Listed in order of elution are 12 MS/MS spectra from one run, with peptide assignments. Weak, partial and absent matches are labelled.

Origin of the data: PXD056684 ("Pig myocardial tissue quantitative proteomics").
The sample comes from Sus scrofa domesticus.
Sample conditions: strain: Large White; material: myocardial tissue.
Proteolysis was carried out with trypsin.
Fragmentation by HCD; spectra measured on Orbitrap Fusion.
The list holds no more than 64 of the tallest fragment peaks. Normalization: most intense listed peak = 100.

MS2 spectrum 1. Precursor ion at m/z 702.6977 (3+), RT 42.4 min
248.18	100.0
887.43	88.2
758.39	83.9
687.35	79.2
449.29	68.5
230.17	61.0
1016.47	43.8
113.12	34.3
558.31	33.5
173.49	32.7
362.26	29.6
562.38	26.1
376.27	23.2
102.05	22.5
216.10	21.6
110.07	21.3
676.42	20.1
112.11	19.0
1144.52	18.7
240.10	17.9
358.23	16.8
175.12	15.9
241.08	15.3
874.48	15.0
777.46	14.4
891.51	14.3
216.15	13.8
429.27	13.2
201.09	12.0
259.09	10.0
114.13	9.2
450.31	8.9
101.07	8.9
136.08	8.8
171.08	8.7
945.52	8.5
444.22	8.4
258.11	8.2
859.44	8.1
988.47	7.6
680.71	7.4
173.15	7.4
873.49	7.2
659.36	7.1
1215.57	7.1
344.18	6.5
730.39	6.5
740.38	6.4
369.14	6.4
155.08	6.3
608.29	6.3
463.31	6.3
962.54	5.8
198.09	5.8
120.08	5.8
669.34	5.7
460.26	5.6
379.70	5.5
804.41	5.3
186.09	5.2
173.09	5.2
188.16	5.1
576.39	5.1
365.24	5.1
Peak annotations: 887.43 [b6] | 758.39 [b5] | 687.35 [b4] | 230.17 [tag ion] | 1016.47 [b7] | 558.31 [b3] | 562.38 [y3] | 376.27 [y1] | 102.05 [E immonium] | 216.10 [internal-NT] | 676.42 [y4] | 1144.52 [b8] | 240.10 [internal-EQ-18] | 358.23 [b1] | 241.08 [internal-EE-18] | 874.48 [y6-17] | 777.46 [y5] | 891.51 [y6] | 429.27 [b2] | 201.09 [internal-AE] | 259.09 [internal-EE] | 101.07 [Q immonium] | 945.52 [y7-17] | 258.11 [internal-EQ] | 859.44 [a6] | 988.47 [a7] | 873.49 [y6-18] | 659.36 [a4] | 1215.57 [b9] | 740.38 [b5-18] | 463.31 [y2] | 962.54 [y7] | 198.09 [internal-NT-18] | 669.34 [b4-18] | 186.09 [internal-AN] | 173.09 [internal-AE-28]
Sequence: [+229.1629]-QAEEAEEQANTNVSK[+229.1629]
ID confidence: fair, 75%
Other possibilities: another sequence or form [speculative, 25%]

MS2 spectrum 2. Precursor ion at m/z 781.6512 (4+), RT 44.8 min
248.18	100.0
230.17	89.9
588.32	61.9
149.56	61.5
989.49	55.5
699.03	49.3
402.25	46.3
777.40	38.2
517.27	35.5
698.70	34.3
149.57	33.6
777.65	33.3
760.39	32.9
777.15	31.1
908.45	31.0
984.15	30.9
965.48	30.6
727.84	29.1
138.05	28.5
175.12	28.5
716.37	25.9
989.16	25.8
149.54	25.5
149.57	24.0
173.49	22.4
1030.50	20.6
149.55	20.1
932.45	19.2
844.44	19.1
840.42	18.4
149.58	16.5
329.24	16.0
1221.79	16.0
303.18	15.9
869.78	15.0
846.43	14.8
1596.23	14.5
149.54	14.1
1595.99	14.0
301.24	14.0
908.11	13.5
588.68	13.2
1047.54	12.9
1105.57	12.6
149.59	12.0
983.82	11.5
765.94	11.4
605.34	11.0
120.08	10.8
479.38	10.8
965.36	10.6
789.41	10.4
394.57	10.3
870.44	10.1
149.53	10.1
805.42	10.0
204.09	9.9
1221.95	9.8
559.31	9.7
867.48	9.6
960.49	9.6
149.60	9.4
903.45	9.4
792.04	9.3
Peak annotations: 230.17 [tag ion] | 588.32 [b4] | 699.03 [y14^3 isotope] | 402.25 [y4] | 777.40 [precursor-17^4] | 517.27 [y5] | 698.70 [y14^3] | 777.65 [precursor-17^4 isotope] | 777.15 [precursor-18^4] | 984.15 [b21^3 isotope] | 175.12 [y1] | 716.37 [b5] | 1030.50 [b8] | 932.45 [y21^3] | 844.44 [b6] | 329.24 [b1] | 303.18 [y3] | 869.78 [b17^3] | 301.24 [a1] | 908.11 [b18^3] | 1047.54 [y14^2] | 983.82 [b21^3] | 559.31 [y8^2]
Sequence: [+229.1629]-VSGDQQADTEMK[+229.1629]EEQK[+229.1629]N[+0.9840]DVAGR
ID confidence: good, 95%
Modifications: a TMT 6/10/11-plex tag on the N-terminus, a TMT 6/10/11-plex tag on K12, a TMT 6/10/11-plex tag on K16 and deamidation on N17 | Chemical formula: C120[13C]12H218N33[15N]3O48S | Explained intensity: 44%

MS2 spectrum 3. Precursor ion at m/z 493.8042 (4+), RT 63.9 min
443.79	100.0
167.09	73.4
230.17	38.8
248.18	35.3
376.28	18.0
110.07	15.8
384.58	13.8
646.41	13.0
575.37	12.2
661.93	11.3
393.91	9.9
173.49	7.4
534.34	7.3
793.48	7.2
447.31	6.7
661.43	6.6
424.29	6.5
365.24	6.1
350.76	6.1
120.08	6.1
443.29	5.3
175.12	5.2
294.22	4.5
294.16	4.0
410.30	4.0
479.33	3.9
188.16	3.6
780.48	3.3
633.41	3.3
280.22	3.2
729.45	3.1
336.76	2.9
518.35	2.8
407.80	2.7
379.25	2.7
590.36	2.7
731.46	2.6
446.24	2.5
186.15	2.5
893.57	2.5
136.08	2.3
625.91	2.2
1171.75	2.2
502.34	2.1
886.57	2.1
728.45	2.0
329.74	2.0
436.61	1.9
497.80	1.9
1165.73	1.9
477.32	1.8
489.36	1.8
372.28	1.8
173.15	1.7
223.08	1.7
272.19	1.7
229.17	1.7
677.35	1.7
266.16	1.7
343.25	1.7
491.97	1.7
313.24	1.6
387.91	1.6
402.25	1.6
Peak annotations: 443.79 [b4^2] | 230.17 [tag ion] | 376.28 [y1] | 110.07 [H immonium] | 646.41 [y5] | 575.37 [y4] | 393.91 [b6^3] | 793.48 [y6] | 447.31 [y2] | 120.08 [F immonium] | 518.35 [y3] | 590.36 [b6^2] | 886.57 [b4] | 329.74 [b2^2]
Sequence: [+229.1629]-AK[+229.1629]LDVH[+57.0215]FAGAAK[+229.1629]
ID confidence: fair, 75%
Other possibilities: another sequence or form [speculative, 25%]

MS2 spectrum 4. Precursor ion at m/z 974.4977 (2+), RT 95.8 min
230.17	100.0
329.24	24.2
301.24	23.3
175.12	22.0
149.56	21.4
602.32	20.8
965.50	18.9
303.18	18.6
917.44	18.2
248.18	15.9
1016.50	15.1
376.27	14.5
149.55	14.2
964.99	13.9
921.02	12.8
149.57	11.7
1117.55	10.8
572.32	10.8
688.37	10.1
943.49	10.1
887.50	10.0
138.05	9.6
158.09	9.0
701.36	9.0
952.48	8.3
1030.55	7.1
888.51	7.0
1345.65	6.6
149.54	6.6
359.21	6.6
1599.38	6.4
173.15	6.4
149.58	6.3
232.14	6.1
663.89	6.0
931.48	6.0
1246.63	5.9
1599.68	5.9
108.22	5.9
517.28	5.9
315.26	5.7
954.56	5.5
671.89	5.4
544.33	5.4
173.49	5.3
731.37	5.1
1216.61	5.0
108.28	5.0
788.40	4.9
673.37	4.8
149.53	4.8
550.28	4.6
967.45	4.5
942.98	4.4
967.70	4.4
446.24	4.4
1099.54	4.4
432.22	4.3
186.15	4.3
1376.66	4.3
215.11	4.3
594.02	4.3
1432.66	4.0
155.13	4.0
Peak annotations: 230.17 [tag ion] | 329.24 [b1] | 301.24 [a1] | 175.12 [y1] | 602.32 [y6] | 965.50 [precursor-18^2 isotope] | 303.18 [y3] | 917.44 [b7] | 1016.50 [b8] | 964.99 [precursor-18^2] | 1117.55 [b9] | 572.32 [b4] | 158.09 [y1-17] | 701.36 [b5] | 1030.55 [y10] | 1345.65 [b11] | 232.14 [y2] | 931.48 [y9] | 1246.63 [y12] | 544.33 [a4] | 731.37 [y7] | 1216.61 [b10] | 788.40 [b6] | 673.37 [a5] | 1099.54 [b9-18] | 432.22 [y4] | 215.11 [y2-17]
Sequence: [+229.1629]-VGGEESEVTVEGLEAGR selected as M+1
ID confidence: firm, 99%
Modifications: a TMT 6/10/11-plex tag on the N-terminus | Chemical formula: C78[13C]4H136N21[15N]O32 | Explained intensity: 58% | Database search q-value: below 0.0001

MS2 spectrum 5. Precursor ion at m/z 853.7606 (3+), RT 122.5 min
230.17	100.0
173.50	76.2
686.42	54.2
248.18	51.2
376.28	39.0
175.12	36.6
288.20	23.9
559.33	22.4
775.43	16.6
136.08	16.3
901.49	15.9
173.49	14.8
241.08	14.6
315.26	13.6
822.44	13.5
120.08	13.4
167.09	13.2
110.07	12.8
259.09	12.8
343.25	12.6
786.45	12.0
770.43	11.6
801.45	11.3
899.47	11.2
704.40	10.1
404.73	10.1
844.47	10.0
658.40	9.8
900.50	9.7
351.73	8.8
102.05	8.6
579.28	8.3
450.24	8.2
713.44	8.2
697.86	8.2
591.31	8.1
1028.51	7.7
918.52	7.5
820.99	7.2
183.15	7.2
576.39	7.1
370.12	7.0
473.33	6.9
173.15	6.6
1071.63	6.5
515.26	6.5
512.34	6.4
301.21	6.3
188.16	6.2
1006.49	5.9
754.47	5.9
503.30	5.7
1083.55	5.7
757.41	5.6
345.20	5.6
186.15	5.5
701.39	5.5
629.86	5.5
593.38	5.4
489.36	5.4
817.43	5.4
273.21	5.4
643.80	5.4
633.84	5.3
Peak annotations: 230.17 [tag ion] | 175.12 [y1] | 559.33 [b3] | 775.43 [y7] | 901.49 [b6] | 315.26 [a1] | 120.08 [F immonium] | 110.07 [H immonium] | 343.25 [b1] | 786.45 [b5] | 704.40 [y6] | 658.40 [b4] | 102.05 [E immonium] | 591.31 [y5] | 1028.51 [b16^2] | 1083.55 [y9] | 757.41 [y7-18]
Sequence: [+229.1629]-LTDVQDENFNANH[+57.0215]ALSSLER
ID confidence: fair, 75%
Other possibilities: another sequence or form [speculative, 25%]

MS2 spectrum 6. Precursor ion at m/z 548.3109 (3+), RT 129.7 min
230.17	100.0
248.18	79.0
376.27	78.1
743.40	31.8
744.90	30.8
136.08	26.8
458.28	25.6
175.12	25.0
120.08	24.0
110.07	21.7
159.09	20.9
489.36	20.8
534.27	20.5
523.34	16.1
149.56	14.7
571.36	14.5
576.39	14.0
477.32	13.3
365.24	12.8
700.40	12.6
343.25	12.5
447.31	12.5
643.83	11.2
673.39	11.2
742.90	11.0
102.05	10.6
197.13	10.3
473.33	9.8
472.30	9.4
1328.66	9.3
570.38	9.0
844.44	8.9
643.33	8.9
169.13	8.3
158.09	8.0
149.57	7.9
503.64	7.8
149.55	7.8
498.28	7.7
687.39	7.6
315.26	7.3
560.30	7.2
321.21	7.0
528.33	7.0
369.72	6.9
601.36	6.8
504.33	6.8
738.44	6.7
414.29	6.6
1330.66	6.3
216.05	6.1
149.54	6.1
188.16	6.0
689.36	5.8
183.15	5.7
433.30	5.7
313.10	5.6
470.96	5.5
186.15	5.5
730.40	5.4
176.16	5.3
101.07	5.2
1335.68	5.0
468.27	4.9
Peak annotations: 230.17 [tag ion] | 376.27 [y1] | 159.09 [W immonium] | 576.39 [y3] | 477.32 [y2] | 673.39 [b4] | 560.30 [b3]
Sequence: [+229.1629]-GWSIVASDVTK[+229.1629] + a sodium ion in place of a proton (+21.982 Da) (site open)
ID confidence: good, 90%

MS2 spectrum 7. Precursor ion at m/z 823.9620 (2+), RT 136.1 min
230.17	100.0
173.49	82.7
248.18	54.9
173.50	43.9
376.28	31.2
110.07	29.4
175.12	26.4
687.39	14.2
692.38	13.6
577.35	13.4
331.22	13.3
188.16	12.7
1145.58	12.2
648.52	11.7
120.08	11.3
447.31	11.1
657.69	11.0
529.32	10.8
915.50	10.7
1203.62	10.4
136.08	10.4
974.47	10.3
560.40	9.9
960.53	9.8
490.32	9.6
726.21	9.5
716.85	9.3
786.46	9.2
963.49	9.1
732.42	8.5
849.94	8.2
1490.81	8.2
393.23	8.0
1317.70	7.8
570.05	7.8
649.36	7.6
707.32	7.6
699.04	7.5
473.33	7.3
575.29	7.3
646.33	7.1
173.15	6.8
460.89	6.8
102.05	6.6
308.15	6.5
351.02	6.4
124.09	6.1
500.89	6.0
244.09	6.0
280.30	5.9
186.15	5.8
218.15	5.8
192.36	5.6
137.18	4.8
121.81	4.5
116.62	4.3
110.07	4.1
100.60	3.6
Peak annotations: 230.17 [tag ion] | 175.12 [y1] | 687.39 [b4] | 331.22 [b1] | 1145.58 [b8] | 915.50 [b6] | 1203.62 [y10] | 960.53 [y8] | 786.46 [b5] | 732.42 [y6] | 102.05 [E immonium]
Sequence: [+229.1629]-TINEVETQ[+0.9840]ILTR
ID confidence: good, 85%
Other possibilities: another sequence or form [speculative, 15%]
Modifications: a TMT 6/10/11-plex tag on the N-terminus and deamidation on Q8 | Chemical formula: C68[13C]4H124N17[15N]O25 | Explained intensity: 28% | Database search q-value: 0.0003

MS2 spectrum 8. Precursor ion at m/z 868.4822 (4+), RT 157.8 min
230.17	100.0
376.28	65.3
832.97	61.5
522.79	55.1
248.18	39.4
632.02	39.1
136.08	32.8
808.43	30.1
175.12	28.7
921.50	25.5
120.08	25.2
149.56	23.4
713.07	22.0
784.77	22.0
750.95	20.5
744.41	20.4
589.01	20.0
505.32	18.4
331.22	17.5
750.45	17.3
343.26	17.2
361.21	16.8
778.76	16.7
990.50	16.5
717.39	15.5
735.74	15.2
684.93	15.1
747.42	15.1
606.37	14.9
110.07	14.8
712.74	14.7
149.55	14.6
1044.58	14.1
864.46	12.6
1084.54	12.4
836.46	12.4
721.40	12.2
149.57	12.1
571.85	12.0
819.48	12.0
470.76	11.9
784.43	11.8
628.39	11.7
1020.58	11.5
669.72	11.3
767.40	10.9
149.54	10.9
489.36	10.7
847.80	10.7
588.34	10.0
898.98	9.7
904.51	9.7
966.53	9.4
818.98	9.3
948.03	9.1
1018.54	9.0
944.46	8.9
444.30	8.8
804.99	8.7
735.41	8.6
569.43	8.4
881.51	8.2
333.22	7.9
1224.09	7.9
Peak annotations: 230.17 [tag ion] | 376.28 [y1] | 632.02 [b12^3] | 808.43 [y5] | 713.07 [b14^3 isotope] | 784.77 [b16^3 isotope] | 750.95 [b9^2 isotope] | 589.01 [b11^3] | 505.32 [y2] | 331.22 [b1] | 750.45 [b9^2] | 684.93 [b8^2] | 606.37 [y3] | 110.07 [H immonium] | 712.74 [b14^3] | 721.40 [y4] | 571.85 [b6^2] | 819.48 [b10^2 isotope] | 784.43 [b16^3] | 628.39 [b7^2] | 1020.58 [y7] | 669.72 [b13^3] | 818.98 [b10^2] | 444.30 [b2]
Sequence: [+229.1629]-TLPK[+229.1629]EDILMHQELESQVVLSDTEK[+229.1629] selected as M+1
ID confidence: good, 95%
Modifications: a TMT 6/10/11-plex tag on the N-terminus, a TMT 6/10/11-plex tag on K4 and a TMT 6/10/11-plex tag on K24 | Chemical formula: C144[13C]12H260N33[15N]3O49S | Explained intensity: 44% | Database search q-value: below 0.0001

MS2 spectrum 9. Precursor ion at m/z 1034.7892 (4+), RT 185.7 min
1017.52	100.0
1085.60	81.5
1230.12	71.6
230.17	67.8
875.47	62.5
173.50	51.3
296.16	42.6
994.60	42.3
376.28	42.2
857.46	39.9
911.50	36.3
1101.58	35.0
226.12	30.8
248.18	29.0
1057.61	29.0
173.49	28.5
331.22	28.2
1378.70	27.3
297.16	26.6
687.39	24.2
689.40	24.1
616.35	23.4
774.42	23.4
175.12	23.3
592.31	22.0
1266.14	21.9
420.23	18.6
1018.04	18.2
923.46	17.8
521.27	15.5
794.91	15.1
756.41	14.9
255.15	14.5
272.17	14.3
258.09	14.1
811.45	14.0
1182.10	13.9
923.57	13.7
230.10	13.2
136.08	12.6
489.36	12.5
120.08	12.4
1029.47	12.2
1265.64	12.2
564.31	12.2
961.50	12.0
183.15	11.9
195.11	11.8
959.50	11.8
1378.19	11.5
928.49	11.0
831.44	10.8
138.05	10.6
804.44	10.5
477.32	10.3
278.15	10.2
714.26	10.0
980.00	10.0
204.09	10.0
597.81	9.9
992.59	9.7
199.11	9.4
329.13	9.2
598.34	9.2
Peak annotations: 1085.60 [b9] | 1230.12 [y22^2] | 230.17 [tag ion] | 875.47 [b7] | 296.16 [internal-PPT] | 994.60 [y9] | 857.46 [b7-18] | 911.50 [y16^2] | 1101.58 [y20^2] | 226.12 [internal-PQ] | 1057.61 [a9] | 331.22 [b1] | 1378.70 [y25^2 isotope] | 297.16 [internal-PQA] | 687.39 [b5] | 616.35 [b4] | 774.42 [b6] | 175.12 [y1] | 592.31 [internal-PPTPQA] | 1266.14 [y23^2 isotope] | 521.27 [internal-PPTPQ] | 756.41 [b6-18] | 255.15 [y2-17] | 272.17 [y2] | 258.09 [internal-PC[+57.0215]] | 811.45 [y14^2] | 923.57 [y8] | 230.10 [internal-PC[+57.0215]-28] | 1265.64 [y23^2] | 195.11 [internal-PP] | 1378.19 [y25^2] | 278.15 [internal-PPT-18] | 199.11 [internal-PT] | 329.13 [internal-APC[+57.0215]] | 598.34 [b4-18]
Sequence: [+229.1629]-TPTSASTPIPPTPQAPC[+57.0215]PAPDAEIRDQDAPLSLLQPR selected as M+1
ID confidence: good, 90%
Modifications: a TMT 6/10/11-plex tag on the N-terminus and carbamidomethylation on C17 | Chemical formula: C177[13C]4H293N48[15N]O59S | Explained intensity: 63% | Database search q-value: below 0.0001

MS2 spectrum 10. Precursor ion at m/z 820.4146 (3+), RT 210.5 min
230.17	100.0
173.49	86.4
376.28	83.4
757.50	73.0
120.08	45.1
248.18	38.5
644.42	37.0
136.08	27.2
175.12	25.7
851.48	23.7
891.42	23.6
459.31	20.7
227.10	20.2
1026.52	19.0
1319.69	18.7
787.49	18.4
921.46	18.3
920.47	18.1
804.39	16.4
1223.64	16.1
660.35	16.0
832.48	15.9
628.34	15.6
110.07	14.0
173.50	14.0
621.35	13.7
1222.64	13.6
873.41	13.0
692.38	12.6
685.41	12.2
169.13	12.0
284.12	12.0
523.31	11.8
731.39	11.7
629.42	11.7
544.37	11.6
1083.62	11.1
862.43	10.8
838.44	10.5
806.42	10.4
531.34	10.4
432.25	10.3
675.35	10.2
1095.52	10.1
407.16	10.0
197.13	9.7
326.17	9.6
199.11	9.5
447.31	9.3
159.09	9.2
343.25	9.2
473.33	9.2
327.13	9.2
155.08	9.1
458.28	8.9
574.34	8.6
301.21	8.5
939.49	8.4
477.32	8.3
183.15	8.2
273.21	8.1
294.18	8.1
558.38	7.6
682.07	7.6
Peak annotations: 230.17 [tag ion] | 120.08 [F immonium] | 175.12 [y1] | 891.42 [b6] | 1026.52 [y10] | 1319.69 [y13] | 804.39 [b5] | 1223.64 [y12 isotope] | 660.35 [y13^2] | 1222.64 [y12] | 873.41 [b6-18] | 838.44 [y8] | 432.25 [b2] | 675.35 [b4] | 159.09 [W immonium] | 301.21 [b1] | 939.49 [y9] | 273.21 [a1] | 294.18 [internal-PPV]
Sequence: [+229.1629]-AMWGESFTPPVSTSFTTGGLR selected as M+1
ID confidence: firm, 99%
Modifications: a TMT 6/10/11-plex tag on the N-terminus | Chemical formula: C108[13C]4H169N26[15N]O33S | Explained intensity: 32% | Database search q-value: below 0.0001

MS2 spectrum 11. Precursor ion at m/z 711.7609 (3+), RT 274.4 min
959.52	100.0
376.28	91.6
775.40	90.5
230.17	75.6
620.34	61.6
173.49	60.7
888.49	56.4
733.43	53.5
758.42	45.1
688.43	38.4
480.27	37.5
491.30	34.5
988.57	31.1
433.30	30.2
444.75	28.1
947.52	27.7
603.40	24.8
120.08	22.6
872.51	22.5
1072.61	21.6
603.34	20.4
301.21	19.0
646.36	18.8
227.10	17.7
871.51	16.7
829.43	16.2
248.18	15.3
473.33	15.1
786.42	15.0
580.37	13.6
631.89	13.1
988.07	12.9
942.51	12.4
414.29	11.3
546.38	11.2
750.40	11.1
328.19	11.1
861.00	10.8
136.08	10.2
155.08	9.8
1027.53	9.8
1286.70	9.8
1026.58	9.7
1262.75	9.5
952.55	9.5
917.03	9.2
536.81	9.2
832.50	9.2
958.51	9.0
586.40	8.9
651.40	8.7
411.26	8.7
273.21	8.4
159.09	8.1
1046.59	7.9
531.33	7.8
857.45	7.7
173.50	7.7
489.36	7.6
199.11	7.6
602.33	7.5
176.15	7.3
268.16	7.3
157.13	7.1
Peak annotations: none
Sequence: no reliable match

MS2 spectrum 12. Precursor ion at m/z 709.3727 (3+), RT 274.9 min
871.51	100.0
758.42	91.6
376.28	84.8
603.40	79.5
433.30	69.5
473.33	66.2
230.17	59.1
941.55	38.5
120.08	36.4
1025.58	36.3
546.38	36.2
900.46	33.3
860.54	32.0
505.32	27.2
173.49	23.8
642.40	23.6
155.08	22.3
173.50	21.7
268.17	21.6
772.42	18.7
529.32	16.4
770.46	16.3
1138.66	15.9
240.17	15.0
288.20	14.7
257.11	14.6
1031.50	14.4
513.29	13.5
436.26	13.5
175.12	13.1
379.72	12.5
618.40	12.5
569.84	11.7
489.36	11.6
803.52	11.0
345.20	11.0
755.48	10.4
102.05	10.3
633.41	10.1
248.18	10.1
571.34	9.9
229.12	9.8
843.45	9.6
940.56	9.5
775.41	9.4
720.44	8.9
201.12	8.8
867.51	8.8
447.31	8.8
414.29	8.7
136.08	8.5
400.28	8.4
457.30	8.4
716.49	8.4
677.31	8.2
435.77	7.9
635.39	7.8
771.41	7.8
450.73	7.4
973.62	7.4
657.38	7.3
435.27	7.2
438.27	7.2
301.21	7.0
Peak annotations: 376.28 [y1] | 230.17 [tag ion] | 120.08 [F immonium] | 546.38 [y3] | 900.46 [b6] | 1031.50 [b7] | 489.36 [y2] | 102.05 [E immonium] | 633.41 [y4] | 571.34 [b3] | 720.44 [y5] | 867.51 [y6] | 771.41 [b5]
Sequence: [+229.1629]-NVQAEEMVEFSSGLK[+229.1629]
ID confidence: good, 90%
Modifications: a TMT 6/10/11-plex tag on the N-terminus and a TMT 6/10/11-plex tag on K15 | Chemical formula: C87[13C]8H154N20[15N]2O30S | Explained intensity: 24%